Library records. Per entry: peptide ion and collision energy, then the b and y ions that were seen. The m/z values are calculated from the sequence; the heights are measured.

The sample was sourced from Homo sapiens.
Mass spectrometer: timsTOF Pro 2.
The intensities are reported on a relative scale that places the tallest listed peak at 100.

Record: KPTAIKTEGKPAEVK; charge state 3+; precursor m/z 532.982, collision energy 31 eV
246.1812 / 27.9 "y2",
375.2238 / 11.6 "y3",
398.2398 / 43.4 "b4",
446.2609 / 14.6 "y4",
479.7638 / 10.7 "y9^2",
511.3239 / 39.1 "b5",
527.8164 / 24.5 "b10^2",
543.3137 / 100.0 "y5",
543.8113 / 33.5 "y10^2",
576.3428 / 10.7 "b11^2",
600.3533 / 27.5 "y11^2",
671.4086 / 35.2 "y6",
676.3826 / 17.6 "b13^2",
686.3958 / 10.7 "y13^2",
725.9169 / 26.6 "b14^2",
728.4301 / 30.5 "y7",
734.9221 / 21.0 "y14^2",
857.4727 / 4.3 "y8",
926.5306 / 4.3 "b9",
958.5204 / 9.4 "y9",
1086.6154 / 35.2 "y10"

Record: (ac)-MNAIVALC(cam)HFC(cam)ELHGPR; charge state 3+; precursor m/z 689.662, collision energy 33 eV
272.1717 / 19.1 "y2",
288.1013 / 43.3 "b2",
290.1717 / 28.1 "y5^2",
329.1932 / 7.3 "y3",
359.1384 / 100.0 "b3",
466.2521 / 21.9 "y4",
472.2224 / 14.1 "b4",
508.2426 / 13.5 "y8^2",
571.2908 / 22.5 "b5",
576.7720 / 36.5 "y9^2",
579.3362 / 6.2 "y5",
656.7874 / 50.0 "y10^2",
708.3787 / 11.8 "y6",
713.3293 / 18.0 "y11^2",
748.8479 / 58.4 "y12^2",
798.3821 / 81.4 "y13^2",
854.9241 / 69.1 "y14^2",
868.4094 / 18.0 "y7",
890.4427 / 38.2 "y15^2",
947.4642 / 16.3 "y16^2",
1015.4778 / 28.1 "y8",
1152.5367 / 25.3 "y9",
1312.5674 / 32.0 "y10",
1425.6515 / 9.6 "y11",
1496.6886 / 5.6 "y12"

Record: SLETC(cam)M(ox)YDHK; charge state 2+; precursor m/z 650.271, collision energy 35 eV
284.1717 / 41.3 "y2",
330.1660 / 19.0 "b3",
562.2620 / 69.8 "y4",
709.2974 / 17.5 "y5",
869.3281 / 15.9 "y6",
970.3757 / 36.5 "y7",
1016.3699 / 100.0 "b8",
1099.4183 / 42.8 "y8"

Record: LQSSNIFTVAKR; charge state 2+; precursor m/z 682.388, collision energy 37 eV
329.1819 / 42.4 "b3",
374.2510 / 100.0 "y3",
416.2140 / 36.4 "b4",
473.3195 / 21.2 "y4",
530.2569 / 34.8 "b5",
574.3671 / 18.2 "y5",
721.4355 / 87.9 "y6",
834.5196 / 65.1 "y7",
948.5625 / 45.5 "y8",
1035.5946 / 56.1 "y9",
1122.6266 / 48.5 "y10"